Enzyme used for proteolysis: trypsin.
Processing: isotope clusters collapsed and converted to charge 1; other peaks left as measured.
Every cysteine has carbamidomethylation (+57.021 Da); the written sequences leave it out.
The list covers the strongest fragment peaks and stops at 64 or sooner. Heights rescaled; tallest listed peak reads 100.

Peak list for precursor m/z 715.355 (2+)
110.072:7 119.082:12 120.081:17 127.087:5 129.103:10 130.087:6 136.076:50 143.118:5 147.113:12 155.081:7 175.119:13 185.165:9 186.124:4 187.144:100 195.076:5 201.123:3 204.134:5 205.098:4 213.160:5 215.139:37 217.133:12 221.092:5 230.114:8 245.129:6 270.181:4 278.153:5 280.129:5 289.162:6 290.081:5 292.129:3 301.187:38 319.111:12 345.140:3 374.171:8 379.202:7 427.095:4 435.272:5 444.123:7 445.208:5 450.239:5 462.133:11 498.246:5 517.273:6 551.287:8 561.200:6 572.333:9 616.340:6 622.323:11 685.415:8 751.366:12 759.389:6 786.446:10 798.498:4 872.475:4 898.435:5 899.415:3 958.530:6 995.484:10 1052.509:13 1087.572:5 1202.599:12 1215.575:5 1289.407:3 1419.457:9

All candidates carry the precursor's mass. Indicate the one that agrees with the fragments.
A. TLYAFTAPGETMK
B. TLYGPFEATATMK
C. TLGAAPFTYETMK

Answer: B
Ion matches (b and y): 6 for A, 13 for B and 6 for C.

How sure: 99%
Ions assigned: 187.144: a2, 136.076: Y immonium, 215.139: b2, 120.081: F immonium, 1052.509: y10, 751.366: y7, 217.133: internal-PF-CO, 147.113: y1, 622.323: y6, 995.484: y9, 129.103: y1-H2O, 551.287: y5, 374.171: internal-PFE, 155.081: internal-GP, 379.202: y3, 245.129: internal-PF, 130.087: y1-NH3, 221.092: internal-YG, 898.435: y8, 127.087: internal-GP-CO, 450.239: y4, 1215.575: y11, 278.153: y2, 498.246: y9²⁺, 445.208: internal-PFEA